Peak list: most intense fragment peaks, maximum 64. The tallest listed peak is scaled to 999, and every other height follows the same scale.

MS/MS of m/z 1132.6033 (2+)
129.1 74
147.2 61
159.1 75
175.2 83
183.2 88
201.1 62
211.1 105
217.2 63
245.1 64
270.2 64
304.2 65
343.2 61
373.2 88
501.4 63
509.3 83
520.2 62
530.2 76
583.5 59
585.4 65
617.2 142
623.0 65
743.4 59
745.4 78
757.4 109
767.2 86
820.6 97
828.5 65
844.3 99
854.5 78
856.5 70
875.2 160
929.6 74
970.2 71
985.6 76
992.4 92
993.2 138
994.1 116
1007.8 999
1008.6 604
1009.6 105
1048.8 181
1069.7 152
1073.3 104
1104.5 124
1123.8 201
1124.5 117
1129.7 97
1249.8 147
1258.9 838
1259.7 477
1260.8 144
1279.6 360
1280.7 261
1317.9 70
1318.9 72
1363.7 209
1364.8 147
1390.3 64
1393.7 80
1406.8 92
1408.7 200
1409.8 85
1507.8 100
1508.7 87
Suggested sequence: MGLVDQLVEPLGPGIKSPEER
Reliability: 99%
Bonds covered: 11 of 20
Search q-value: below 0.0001
Protein match: Trifunctional enzyme subunit alpha, mitochondrial (Hadha, Q8BMS1)
Residues: 215-235
Species: Mus musculus
Fragment matches:
129.1 74 none
147.2 61 none
159.1 75 none
175.2 83 y1+
183.2 88 none
201.1 62 none
211.1 105 none
217.2 63 none
245.1 64 none
270.2 64 none
304.2 65 y2+
343.2 61 none
373.2 88 a4+
501.4 63 none
509.3 83 none
520.2 62 none
530.2 76 y4+
583.5 59 none
585.4 65 none
617.2 142 y5+
623.0 65 none
743.4 59 none
745.4 78 y6+
757.4 109 b7+
767.2 86 none
820.6 97 none
828.5 65 a8+
844.3 99 none
854.5 78 none
856.5 70 b8+
875.2 160 y16++
929.6 74 none
970.2 71 none
985.6 76 b9+
992.4 92 none
993.2 138 none
994.1 116 none
1007.8 999 none
1008.6 604 none
1009.6 105 none
1048.8 181 none
1069.7 152 y10+
1073.3 104 none
1104.5 124 none
1123.8 201 precursor-H2O++
1124.5 117 none
1129.7 97 none
1249.8 147 none
1258.9 838 none
1259.7 477 none
1260.8 144 none
1279.6 360 y12+
1280.7 261 y12+ M+1
1317.9 70 none
1318.9 72 none
1363.7 209 none
1364.8 147 none
1390.3 64 none
1393.7 80 none
1406.8 92 b14+
1408.7 200 y13+
1409.8 85 y13+ M+1
1507.8 100 y14+
1508.7 87 y14+ M+1

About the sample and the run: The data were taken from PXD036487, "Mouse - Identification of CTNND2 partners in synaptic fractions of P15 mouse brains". The sample analysed here came from Mus musculus. Brain subcellular fractionation gave CHAPS-solubilised synaptic membranes; co-IP used anti-CTNND2 or IgG cross-linked to protein G magnetic beads; on-bead trypsin/LysC digestion; C18 StageTip desalting; LC-MS/MS on an Orbitrap Fusion. The sample: strain: Swiss; material: brain synaptic membrane fraction; time: postnatal day 15. Protease used: trypsin. These are HCD spectra acquired on Orbitrap Fusion. Expect fragment mass errors of up to 0.5 m/z.